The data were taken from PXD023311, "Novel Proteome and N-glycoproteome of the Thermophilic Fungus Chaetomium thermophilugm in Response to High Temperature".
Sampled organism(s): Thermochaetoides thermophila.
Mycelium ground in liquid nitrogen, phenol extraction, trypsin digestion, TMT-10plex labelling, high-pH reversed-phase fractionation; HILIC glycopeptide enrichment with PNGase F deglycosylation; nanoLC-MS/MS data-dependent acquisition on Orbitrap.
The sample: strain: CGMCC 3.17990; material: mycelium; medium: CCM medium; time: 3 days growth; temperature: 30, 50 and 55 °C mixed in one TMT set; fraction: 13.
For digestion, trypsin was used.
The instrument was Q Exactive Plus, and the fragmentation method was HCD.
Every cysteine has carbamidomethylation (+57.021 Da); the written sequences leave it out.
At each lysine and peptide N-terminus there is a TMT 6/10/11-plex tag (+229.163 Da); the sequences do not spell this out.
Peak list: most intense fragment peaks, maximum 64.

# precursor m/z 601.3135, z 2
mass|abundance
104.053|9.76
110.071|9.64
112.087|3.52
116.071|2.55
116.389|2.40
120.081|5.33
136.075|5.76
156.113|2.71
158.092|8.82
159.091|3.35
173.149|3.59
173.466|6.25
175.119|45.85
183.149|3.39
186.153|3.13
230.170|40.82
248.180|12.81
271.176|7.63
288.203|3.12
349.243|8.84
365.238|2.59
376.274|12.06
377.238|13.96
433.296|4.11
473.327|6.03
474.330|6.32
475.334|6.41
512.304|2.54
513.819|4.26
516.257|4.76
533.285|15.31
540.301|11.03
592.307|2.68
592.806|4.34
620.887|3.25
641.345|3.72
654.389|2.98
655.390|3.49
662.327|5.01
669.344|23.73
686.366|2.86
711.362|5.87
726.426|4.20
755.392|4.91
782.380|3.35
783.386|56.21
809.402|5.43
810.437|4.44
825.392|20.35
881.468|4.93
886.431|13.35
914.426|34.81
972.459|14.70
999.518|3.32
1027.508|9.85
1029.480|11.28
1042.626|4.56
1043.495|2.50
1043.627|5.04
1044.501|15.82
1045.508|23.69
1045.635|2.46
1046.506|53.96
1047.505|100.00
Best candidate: FYENMLR
Reliability: 0.99
Next best: none
Chemical formula: C52[13C]4H85N12[15N]O14S | Bonds covered: 6 of 6 | Source protein: nitric oxide dioxygenase (CTHT_0019520, G0S336) | Organism: Chaetomium thermophilum | Measured neutral mass: 1200.612 Da
Fragment assignments:
783.386,b4
175.119,y1
230.170,whole tag
914.426,b5
669.344,b3
825.392,y6
533.285,y4
377.238,b1
886.431,a5
540.301,b2
1027.508,b6
104.053,immonium M
349.243,a1
158.092,y1-NH3
271.176,y2-NH3
136.075,immonium Y
120.081,immonium F
662.327,y5
755.392,a4
516.257,y4-NH3
592.806,precursor-NH3++
641.345,a3
112.087,immonium R-NH3
999.518,a6
288.203,y2
592.307,precursor-H2O++
512.304,a2